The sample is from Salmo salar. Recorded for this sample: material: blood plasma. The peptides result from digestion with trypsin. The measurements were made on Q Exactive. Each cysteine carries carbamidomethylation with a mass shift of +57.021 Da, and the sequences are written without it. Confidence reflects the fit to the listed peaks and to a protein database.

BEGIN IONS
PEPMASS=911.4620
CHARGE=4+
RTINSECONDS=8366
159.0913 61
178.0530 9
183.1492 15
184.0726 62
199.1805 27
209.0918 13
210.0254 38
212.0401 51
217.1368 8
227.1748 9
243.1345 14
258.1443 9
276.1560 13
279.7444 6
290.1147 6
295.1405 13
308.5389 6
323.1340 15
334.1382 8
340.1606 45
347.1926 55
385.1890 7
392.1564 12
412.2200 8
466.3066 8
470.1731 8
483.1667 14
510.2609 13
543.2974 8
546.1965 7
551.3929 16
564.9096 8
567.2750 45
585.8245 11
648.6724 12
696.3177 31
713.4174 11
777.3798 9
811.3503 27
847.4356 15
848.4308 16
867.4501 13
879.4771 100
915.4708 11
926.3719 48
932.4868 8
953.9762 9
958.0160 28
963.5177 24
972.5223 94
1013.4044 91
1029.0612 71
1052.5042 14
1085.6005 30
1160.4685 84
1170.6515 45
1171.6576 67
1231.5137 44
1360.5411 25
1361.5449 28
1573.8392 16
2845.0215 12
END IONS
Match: LVKPLPADKFN[Deamidated]TVFGEWILIEAFSDDEGYAEK
Est. probability: 0.85
Runners-up: anything else (confidence 0.15)
Modifications: deamidation on N11
Chemical formula: C171H252N36O52
Precursor mass error: +0.2 ppm
Protein match: Saxitoxin and tetrodotoxin-binding protein 1 (LOC106611802, A0A1S3SU51)
Organism: Salmo salar
Residues whose order the peaks leave open: L1-L5, P6-E16, E31-K32
Assignments: {"immonium W": 159.0913, "internal IL-CO": 199.1805, "internal IL": 227.1748, "internal IE": 243.1345, "y2-H2O": 258.1443, "y2": 276.1560, "internal FGE": 334.1382, "y3": 347.1926, "internal PADK": 412.2200, "y4": 510.2609, "b5": 551.3929, "y5": 567.2750, "b17(3+)": 648.6724, "y6": 696.3177, "y7": 811.3503, "b16(2+)": 879.4771, "y8": 926.3719, "b17-H2O(2+)": 963.5177, "b17(2+)": 972.5223, "y9": 1013.4044, "b18(2+)": 1029.0612, "b19(2+)": 1085.6005, "y10": 1160.4685, "y11": 1231.5137, "y12": 1360.5411, "y12 13C": 1361.5449}